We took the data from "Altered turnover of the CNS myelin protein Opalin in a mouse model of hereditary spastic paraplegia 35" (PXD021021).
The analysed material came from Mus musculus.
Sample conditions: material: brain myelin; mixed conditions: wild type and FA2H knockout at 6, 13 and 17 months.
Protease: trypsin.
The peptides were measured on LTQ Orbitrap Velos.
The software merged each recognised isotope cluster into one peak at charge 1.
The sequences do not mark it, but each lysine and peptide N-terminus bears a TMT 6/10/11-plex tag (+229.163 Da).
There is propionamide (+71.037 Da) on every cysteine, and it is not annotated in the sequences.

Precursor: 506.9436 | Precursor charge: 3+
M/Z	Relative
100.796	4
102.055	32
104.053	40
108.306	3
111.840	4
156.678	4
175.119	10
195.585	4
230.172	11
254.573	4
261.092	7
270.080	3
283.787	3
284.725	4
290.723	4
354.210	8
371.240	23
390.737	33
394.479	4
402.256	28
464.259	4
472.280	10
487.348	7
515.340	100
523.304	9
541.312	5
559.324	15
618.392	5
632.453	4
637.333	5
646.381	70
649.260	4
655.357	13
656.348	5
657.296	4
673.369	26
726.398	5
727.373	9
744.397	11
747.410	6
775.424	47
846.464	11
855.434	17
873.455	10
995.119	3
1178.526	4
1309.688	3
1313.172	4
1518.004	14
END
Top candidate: TALMEANSTPVR, almost certain
Formula: C61[13C]4H112N17[15N]O21S; Theoretical neutral mass: 1517.8075 Da; Precursor mass error: +1.0 ppm; From protein: Isoform 2 of Pleckstrin homology domain-containing family B member 1 (Plekhb1, Q9QYE9-2); Location: 121-132; Measured neutral mass: 1517.809 Da; Residues the ladder does not order: T1-A2, P10-V11
Annotation: 102.055 E immonium, 104.053 M immonium, 175.119 y1, 230.172 intact tag, 261.092 int(ME), 354.210 y3-17, 371.240 y3, 402.256 b2, 472.280 y4, 487.348 a3, 515.340 b3, 541.312 y5-18, 559.324 y5, 646.381 b4, 655.357 y6-18, 656.348 y6-17, 673.369 y6, 726.398 y7-18, 727.373 y7-17, 744.397 y7, 775.424 b5, 846.464 b6, 855.434 y8-18, 873.455 y8